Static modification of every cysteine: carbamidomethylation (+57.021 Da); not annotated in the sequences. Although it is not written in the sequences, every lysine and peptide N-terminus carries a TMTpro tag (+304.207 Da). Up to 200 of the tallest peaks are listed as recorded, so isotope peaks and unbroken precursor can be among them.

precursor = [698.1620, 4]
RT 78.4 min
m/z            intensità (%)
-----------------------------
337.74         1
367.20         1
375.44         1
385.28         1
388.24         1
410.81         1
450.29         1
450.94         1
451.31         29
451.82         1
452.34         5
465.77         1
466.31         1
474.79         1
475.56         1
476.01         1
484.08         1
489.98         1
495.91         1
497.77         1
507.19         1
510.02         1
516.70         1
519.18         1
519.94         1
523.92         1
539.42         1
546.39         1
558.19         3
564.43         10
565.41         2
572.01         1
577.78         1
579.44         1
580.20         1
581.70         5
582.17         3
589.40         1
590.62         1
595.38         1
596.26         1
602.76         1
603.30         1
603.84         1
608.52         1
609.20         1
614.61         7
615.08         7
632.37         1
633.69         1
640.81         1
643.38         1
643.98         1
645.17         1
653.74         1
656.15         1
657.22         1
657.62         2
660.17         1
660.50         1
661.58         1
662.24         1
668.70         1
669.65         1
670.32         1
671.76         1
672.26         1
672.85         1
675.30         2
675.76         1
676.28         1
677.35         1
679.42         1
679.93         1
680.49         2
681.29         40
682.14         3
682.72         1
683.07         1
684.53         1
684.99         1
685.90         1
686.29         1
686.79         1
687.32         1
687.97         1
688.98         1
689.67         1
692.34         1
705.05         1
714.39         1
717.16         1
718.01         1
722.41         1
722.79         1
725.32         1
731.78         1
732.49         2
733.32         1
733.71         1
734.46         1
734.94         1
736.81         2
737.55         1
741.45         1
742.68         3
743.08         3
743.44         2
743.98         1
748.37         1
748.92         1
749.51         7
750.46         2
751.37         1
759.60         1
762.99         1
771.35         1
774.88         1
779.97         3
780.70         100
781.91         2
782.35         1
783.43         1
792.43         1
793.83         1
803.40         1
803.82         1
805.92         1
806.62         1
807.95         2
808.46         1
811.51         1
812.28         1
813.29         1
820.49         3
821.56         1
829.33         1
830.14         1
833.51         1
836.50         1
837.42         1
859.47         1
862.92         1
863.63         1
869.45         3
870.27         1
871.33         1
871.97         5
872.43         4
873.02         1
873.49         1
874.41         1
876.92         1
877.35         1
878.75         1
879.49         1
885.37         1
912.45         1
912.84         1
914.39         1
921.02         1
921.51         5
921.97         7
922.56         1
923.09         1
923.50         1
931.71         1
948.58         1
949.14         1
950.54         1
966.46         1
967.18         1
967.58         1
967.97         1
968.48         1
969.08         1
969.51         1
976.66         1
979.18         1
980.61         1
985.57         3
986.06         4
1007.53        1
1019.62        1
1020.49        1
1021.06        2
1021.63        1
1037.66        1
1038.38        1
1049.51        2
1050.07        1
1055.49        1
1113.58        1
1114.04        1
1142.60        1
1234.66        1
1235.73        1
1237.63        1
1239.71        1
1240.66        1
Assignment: SKGIYQSLEGAVQAGQLK
Match probability: 99%
Modified residues: only the fixed ones | Elemental formula: C106[13C]21H212N26[15N]6O36 | Calculated mass: 2788.6269 Da | Precursor mass error: -2.9 ppm | Explained intensity: 55% | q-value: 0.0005 | Residues whose order the peaks leave open: S1-A11, G15-Q16
Fragment assignments:
- b17^3, 780.70
- b14^3, 681.29
- y1, 451.31
- y2, 564.43
- y4, 749.51
- b12^2, 921.51
- b11^2, 871.97
- b13^2, 985.57
- y5, 820.49
- y2 M+1, 565.41
- y4 M+1, 750.46
- y5 M+1, 821.56

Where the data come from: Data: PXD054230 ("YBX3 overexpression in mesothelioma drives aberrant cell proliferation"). The sample analysed here came from Homo sapiens. Recorded for this sample: material: cultured cells; mixed conditions: mesothelioma patient-derived cell lines 7T, 8T, 13T and healthy primary control cells. The enzyme used for digestion was trypsin. Fragment spectra were generated by CID and measured on Orbitrap Fusion Lumos. MS2 resolution: low (0.5 m/z tolerance).